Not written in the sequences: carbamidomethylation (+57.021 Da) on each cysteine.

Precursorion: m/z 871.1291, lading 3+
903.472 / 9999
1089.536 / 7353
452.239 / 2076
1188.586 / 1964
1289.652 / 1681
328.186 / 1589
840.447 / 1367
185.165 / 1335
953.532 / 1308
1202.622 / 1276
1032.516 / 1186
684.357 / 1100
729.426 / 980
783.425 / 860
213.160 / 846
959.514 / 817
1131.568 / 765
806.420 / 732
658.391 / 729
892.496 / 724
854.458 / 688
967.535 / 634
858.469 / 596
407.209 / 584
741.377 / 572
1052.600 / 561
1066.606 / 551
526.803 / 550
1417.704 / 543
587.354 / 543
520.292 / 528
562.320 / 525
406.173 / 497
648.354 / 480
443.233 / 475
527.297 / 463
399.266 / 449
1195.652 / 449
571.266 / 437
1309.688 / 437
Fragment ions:
* 407.209 = y3 +TMR
* 520.292 = y4 +L
* 648.354 = y5 +Q
* 806.420 = y7 +GT
* 903.472 = y8 +P
* 452.239 = y8 2+
* 1032.516 = y9 +E
* 1089.536 = y10 +G
* 1202.622 = y11 +I
* 1289.652 = y12 +S
* 1417.704 = y13 +Q
* 213.160 = b2 +LV
* 328.186 = b3 +D
* 684.357 = b7
* 783.425 = b8 +V
* 840.447 = b9 +G
* 953.532 = b10 +I
* 1052.600 = b11 +V
* 443.233 = y8-H2O 2+
* 185.165 = a2
Ranked matches:
- LVDVGEAVGIVAAQSIGEPGTQLTMR (confidence 99%)
Modifications: none
Precursor mass error: -1.2 ppm
Intensity explained: 73%
Cleavages seen: 17 of 25
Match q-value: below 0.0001
From protein: DNA-directed RNA polymerase subunit beta' (rpoC, Q0RRS9)
Position in protein: 974-999
Protein's organism: Frankia alni
Precursor neutral mass: 2610.365 Da
Stretches of unproven order: L1-V2, V4-A7, G20-T21, T24-R26

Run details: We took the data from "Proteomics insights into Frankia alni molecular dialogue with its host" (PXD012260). In terms of species, the sample is from Frankia alni ACN14a. The sample: strain: ACN14a. Protease: trypsin. The instrument in this experiment was Q Exactive.